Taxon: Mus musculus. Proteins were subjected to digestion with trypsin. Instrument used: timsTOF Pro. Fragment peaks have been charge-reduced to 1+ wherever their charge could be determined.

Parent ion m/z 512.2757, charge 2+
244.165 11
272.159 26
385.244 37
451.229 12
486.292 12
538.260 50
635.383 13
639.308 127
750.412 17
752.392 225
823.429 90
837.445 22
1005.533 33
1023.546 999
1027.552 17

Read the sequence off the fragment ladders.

Charge 2+ and m/z 512.2757 put the neutral mass of the precursor at 1022.537 Da.

Take water plus a proton (19.018) as the start and read the y series from the C-terminus:
y(n) 451.229: +432.211 = a stretch of undetermined residues
y(n) 538.260: +87.031 = S
y(n) 639.308: +101.048 = T
y(n) 752.392: +113.084 = L/I
y(n) 823.429: +71.037 = A
From the final y ion to the whole peptide (MH+): 200.12 = tentatively L/I + S, or T + V, order unknown

b fragments, read from the N-terminus, starting with one proton (1.007):
b(n) 272.159: +271.152 = a stretch of undetermined residues
b(n) 385.244: +113.085 = L/I
b(n) 486.292: +101.048 = T

The steps fix [gap 200.12]ALTS[gap 432.211], where a mass stands for residues that they leave open. L is written for L/I.

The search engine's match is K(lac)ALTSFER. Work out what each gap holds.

The gap of 200.12 is K(lac), calculated 200.116.
The gap of 432.211 is FER, calculated 432.212.
Total: 1022.540 Da calculated, 1022.537 Da from the precursor.

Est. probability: 0.90
Ion assignments: prec = 1023.55; y_6 = 752.39; y_5 = 639.31; y_7 = 823.43; y_4 = 538.26; b_3 = 385.24; b_2 = 272.16; b_4 = 486.29; y_3 = 451.23; a_2 = 244.17